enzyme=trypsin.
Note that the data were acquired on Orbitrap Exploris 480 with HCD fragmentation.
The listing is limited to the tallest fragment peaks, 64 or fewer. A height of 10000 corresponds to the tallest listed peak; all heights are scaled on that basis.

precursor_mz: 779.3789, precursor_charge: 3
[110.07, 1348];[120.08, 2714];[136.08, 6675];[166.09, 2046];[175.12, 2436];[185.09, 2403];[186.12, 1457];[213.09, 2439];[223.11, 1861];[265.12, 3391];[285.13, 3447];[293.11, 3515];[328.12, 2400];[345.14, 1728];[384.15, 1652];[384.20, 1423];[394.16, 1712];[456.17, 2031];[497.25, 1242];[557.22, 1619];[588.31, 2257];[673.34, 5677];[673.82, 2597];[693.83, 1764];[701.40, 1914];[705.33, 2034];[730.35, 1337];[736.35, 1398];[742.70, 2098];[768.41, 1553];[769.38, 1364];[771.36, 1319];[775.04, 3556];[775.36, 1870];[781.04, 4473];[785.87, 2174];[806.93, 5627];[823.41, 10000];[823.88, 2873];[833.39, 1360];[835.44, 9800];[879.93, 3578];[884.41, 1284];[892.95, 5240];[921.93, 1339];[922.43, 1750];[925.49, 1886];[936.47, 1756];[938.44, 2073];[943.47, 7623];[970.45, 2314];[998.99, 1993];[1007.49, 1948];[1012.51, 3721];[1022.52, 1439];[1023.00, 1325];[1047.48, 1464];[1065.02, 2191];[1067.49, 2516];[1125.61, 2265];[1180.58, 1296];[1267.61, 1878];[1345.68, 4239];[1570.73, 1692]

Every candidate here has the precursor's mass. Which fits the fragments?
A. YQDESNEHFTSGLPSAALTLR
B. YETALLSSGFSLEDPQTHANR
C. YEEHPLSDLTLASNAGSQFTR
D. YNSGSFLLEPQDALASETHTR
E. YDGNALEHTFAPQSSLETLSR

Answer: B
Matched b and y ions by option: 2 for A, 13 for B, 5 for C, 2 for D and 1 for E.

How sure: secure, 99%
Peak labels:
175.12  y1
497.25  y4
823.41  y7
938.44  y8
1067.49  y9
1180.58  y10
1267.61  y11
736.35  y13 2+
879.93  y16 2+
936.47  y17 2+
1022.52  y19 2+
293.11  b2
394.16  b3
771.36  y14-NH3 2+
265.12  a2
110.07  imm(H)
120.08  imm(F)
136.08  imm(Y)